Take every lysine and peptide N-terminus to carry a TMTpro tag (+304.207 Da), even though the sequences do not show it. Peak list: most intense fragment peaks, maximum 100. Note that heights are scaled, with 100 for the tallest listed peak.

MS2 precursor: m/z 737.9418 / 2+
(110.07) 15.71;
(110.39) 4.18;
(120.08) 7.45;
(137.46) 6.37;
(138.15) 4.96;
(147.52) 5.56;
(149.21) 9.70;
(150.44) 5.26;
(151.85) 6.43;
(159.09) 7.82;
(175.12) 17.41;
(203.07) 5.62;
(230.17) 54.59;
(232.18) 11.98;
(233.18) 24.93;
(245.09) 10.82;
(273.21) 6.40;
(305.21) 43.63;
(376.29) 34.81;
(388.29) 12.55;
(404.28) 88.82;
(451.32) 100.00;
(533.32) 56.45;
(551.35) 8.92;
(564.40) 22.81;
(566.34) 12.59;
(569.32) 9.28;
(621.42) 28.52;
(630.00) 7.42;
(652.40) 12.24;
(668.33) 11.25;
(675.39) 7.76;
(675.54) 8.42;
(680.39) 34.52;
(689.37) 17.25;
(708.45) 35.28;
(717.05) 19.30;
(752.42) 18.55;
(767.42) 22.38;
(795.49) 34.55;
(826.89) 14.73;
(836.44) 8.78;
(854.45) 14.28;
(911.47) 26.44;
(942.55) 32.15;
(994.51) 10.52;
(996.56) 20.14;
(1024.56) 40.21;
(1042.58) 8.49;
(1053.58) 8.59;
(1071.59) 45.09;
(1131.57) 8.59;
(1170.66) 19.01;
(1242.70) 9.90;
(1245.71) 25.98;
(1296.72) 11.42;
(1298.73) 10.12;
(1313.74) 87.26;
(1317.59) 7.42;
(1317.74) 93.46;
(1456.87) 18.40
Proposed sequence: VEFSSGLK [99%]
Modifications: only the fixed ones
Chemical formula: C55[13C]14H113N11[15N]4O19
Theoretical neutral mass: 1473.8688 Da
Mass error: +0.2 ppm
Matched intensity: 52%
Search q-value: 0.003
Protein match: ATP synthase F(1) complex subunit alpha, mitochondrial (Atp5f1a, Q03265)
Taxon: Mus musculus
Neutral mass: 1473.869 Da
Peptide ends: one end was not made by the enzyme
Residues the ladder does not order: none
Annotated peaks: 120.08 is Imm-F, 305.21 is cleaved tag, 376.29 is a1, 404.28 is b1, 451.32 is y1, 533.32 is b2, 564.40 is y2, 621.42 is y3, 652.40 is a3, 680.39 is b3, 708.45 is y4, 767.42 is b4, 795.49 is y5, 836.44 is b5-H2O, 854.45 is b5, 911.47 is b6, 942.55 is y6, 996.56 is a7, 1024.56 is b7, 1053.58 is y7-H2O, 1071.59 is y7

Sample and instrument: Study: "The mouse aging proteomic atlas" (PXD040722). Material from Mus musculus was analysed. Experimental condition: strain: C57BL/6J; genotype: wild type; mixed in run: ages 6, 15, 24 and 30 months. Enzyme: trypsin. Instrument | Orbitrap Fusion Lumos.